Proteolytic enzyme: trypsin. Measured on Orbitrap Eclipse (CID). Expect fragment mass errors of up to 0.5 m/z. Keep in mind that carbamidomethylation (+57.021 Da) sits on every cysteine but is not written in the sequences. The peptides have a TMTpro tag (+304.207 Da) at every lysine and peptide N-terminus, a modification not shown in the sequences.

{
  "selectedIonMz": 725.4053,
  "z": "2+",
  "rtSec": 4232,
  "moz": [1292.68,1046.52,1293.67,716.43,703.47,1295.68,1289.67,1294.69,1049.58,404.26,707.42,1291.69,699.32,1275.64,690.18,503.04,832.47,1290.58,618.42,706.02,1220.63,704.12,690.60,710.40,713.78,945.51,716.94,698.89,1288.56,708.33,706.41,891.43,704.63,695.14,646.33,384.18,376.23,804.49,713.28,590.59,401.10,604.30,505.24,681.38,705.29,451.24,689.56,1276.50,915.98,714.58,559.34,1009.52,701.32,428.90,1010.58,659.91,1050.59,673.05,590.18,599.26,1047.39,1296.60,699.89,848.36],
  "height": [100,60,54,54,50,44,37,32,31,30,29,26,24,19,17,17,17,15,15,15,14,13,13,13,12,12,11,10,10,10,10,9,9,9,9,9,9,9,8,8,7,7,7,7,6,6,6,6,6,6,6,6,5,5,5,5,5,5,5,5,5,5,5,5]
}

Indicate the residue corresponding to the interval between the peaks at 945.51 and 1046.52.
The peaks are 101.01 apart, matching threonine (T) with residue mass 101.05.

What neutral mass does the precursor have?
From (m/z − 1.00728) × 2 we get 1448.796 Da.

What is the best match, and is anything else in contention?
VTLWSGTPER
Confidence: 99%
Runners-up: -

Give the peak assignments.
a1 = 376.23, y3-NH3 = 384.18, y3 = 401.10, b1 = 404.26, b2 = 505.24, y5 = 559.34, b3 = 618.42, y6 = 646.33, prec-H2O(2+) = 716.43, b4 = 804.49, y7 = 832.47, b5 = 891.43, y8 = 945.51, y9 = 1046.52, y9 iso1 = 1047.39, b7 = 1049.58, b7 iso1 = 1050.59, b9 = 1275.64, b9 iso1 = 1276.50

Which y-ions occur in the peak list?
y3, y5, y6, y7, y8 and y9.